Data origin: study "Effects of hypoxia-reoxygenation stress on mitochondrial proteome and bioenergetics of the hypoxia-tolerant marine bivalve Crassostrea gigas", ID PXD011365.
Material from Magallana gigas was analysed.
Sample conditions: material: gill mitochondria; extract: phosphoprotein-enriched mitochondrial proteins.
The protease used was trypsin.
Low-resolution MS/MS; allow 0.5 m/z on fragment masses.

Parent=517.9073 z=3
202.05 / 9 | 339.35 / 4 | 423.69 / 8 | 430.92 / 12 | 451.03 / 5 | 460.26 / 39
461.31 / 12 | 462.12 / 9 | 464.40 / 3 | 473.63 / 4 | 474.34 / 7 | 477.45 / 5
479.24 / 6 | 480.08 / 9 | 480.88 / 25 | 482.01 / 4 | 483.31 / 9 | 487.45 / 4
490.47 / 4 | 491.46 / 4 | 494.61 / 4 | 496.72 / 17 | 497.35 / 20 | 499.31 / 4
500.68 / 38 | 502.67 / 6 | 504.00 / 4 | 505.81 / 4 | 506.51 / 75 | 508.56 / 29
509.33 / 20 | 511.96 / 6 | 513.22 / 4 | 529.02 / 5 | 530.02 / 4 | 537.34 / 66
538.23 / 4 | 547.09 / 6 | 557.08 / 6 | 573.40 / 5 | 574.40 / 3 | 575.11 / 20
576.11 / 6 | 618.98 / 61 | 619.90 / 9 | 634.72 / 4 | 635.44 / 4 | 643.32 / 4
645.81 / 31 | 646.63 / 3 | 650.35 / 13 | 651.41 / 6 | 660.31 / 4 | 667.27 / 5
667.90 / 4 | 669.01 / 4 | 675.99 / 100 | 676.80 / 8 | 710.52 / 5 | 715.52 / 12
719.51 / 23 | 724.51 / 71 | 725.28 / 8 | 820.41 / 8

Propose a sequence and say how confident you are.
NSNYLNWFHNSR (0.99)

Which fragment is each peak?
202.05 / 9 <b2> | 339.35 / 4 <?> | 423.69 / 8 <y6++> | 430.92 / 12 <?> | 451.03 / 5 <?> | 460.26 / 39 <?>
461.31 / 12 <?> | 462.12 / 9 <?> | 464.40 / 3 <?> | 473.63 / 4 <?> | 474.34 / 7 <?> | 477.45 / 5 <?>
479.24 / 6 <b4> | 480.08 / 9 <y11+++> | 480.88 / 25 <y7++> | 482.01 / 4 <?> | 483.31 / 9 <?> | 487.45 / 4 <?>
490.47 / 4 <?> | 491.46 / 4 <?> | 494.61 / 4 <?> | 496.72 / 17 <?> | 497.35 / 20 <?> | 499.31 / 4 <?>
500.68 / 38 <?> | 502.67 / 6 <?> | 504.00 / 4 <?> | 505.81 / 4 <?> | 506.51 / 75 <?> | 508.56 / 29 <?>
509.33 / 20 <?> | 511.96 / 6 <?> | 513.22 / 4 <y4> | 529.02 / 5 <?> | 530.02 / 4 <?> | 537.34 / 66 <y8++>
538.23 / 4 <?> | 547.09 / 6 <?> | 557.08 / 6 <?> | 573.40 / 5 <?> | 574.40 / 3 <?> | 575.11 / 20 <b5-NH3>
576.11 / 6 <b5-NH3 isotope> | 618.98 / 61 <y9++> | 619.90 / 9 <?> | 634.72 / 4 <?> | 635.44 / 4 <?> | 643.32 / 4 <?>
645.81 / 31 <b10++> | 646.63 / 3 <?> | 650.35 / 13 <?> | 651.41 / 6 <?> | 660.31 / 4 <y5> | 667.27 / 5 <?>
667.90 / 4 <?> | 669.01 / 4 <?> | 675.99 / 100 <y10++> | 676.80 / 8 <?> | 710.52 / 5 <?> | 715.52 / 12 <?>
719.51 / 23 <y11++> | 724.51 / 71 <?> | 725.28 / 8 <?> | 820.41 / 8 <?>